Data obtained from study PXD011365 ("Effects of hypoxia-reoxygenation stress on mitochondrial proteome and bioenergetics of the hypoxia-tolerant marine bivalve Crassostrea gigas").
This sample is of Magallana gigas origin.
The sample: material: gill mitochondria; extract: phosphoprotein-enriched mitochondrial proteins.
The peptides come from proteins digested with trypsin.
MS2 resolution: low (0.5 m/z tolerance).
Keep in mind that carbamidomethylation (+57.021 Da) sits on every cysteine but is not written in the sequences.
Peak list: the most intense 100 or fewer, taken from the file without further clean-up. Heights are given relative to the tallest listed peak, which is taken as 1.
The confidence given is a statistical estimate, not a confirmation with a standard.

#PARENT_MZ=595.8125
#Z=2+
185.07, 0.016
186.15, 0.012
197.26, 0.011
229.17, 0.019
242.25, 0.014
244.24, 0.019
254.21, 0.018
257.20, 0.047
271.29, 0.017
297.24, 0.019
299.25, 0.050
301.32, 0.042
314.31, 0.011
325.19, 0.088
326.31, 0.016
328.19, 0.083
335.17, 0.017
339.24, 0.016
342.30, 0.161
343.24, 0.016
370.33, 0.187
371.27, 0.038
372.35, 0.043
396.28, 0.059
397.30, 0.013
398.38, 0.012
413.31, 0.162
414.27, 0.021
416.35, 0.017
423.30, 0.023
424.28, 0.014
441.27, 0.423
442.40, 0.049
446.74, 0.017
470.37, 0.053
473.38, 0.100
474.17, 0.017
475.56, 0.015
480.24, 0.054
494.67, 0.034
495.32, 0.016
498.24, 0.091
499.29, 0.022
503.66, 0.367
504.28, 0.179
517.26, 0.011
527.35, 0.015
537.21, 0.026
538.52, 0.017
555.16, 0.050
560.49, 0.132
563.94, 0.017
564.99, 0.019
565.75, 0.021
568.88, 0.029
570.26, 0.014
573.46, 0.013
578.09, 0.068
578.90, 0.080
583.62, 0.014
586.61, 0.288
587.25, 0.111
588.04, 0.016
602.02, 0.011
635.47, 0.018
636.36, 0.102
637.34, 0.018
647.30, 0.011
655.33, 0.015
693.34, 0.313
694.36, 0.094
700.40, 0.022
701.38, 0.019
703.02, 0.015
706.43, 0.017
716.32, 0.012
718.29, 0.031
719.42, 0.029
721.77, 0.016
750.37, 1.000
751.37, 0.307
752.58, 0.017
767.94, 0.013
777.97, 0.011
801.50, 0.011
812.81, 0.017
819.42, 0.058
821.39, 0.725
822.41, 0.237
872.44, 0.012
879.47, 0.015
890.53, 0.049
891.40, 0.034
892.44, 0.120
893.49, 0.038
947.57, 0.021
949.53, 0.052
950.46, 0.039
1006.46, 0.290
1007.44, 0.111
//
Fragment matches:
301.32,y(3)+
372.35,y(4)+
473.38,y(5)+
636.36,y(6)+
693.34,y(7)+
750.37,y(8)+
821.39,y(9)+
892.44,y(10)+
949.53,y(11)+
1006.46,y(12)+
503.66,y(12)++
560.49,y(13)++
299.25,b(4)+
370.33,b(5)+
441.27,b(6)+
498.24,b(7)+
555.16,b(8)+
718.29,b(9)+
819.42,b(10)+
890.53,b(11)+
947.57,b(12)+
423.30,b(6)-H2O+
480.24,b(7)-H2O+
537.21,b(8)-H2O+
700.40,b(9)-H2O+
342.30,a(5)+
413.31,a(6)+
586.61,prec-H2O++
371.27,b(5)+ iso1
442.40,b(6)+ iso1
499.29,b(7)+ iso1
637.34,y(6)+ iso1
694.36,y(7)+ iso1
751.37,y(8)+ iso1
822.41,y(9)+ iso1
891.40,b(11)+ iso1
893.49,y(10)+ iso1
950.46,y(11)+ iso1
1007.44,y(12)+ iso1
Candidate peptides:
#1 ALGGAAGGYTAGPK, probability 99%
Mods: none
Formula: C52H83N15O17
Monoisotopic mass: 1189.6091 Da
Precursor mass error: +1.1 ppm
Matched intensity: 79%
Backbone bonds with an ion: 12 of 13
Measured neutral mass: 1189.610 Da
Order taken from the database: P13-K14